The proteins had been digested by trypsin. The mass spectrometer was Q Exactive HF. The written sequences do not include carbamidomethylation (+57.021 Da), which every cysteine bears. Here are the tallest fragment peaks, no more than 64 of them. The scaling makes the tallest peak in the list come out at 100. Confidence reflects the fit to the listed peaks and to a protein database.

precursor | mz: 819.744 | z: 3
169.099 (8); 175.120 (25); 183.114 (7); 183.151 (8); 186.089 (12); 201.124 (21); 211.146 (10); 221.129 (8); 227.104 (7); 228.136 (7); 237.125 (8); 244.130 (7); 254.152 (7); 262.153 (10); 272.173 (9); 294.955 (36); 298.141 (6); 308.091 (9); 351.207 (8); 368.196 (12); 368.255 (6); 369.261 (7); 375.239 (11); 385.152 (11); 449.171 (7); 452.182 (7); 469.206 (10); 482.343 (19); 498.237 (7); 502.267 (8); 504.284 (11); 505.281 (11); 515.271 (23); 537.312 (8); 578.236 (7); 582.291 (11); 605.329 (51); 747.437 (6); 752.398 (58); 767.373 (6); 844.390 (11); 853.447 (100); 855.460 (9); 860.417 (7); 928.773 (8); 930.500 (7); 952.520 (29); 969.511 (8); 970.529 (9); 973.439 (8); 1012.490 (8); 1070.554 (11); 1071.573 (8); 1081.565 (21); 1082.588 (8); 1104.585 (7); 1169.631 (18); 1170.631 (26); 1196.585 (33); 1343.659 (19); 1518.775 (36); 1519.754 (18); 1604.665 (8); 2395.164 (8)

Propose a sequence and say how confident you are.
ANFSLPEAGNLFDEVTFTELSR
Probability correct: 99%

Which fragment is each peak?
853.447 (y7), 752.398 (y6), 605.329 (y5), 1196.585 (y10), 952.520 (y8), 175.120 (y1), 515.271 (b5-H2O), 201.124 (int(SL)), 1081.565 (y9), 1343.659 (y11), 186.089 (b2), 582.291 (int(PEAGNL)), 504.284 (y4), 375.239 (y3), 211.146 (int(LP)), 262.153 (y2), 469.206 (int(PEAGN)), 183.151 (int(LP-CO)), 228.136 (int(NL)), 227.104 (int(PE)), 244.130 (y4-NH3²⁺), 183.114 (int(SL-H2O)), 298.141 (int(PEA))

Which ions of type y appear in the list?
y1, y2, y3, y4, y5, y6, y7, y8, y9, y10 and y11.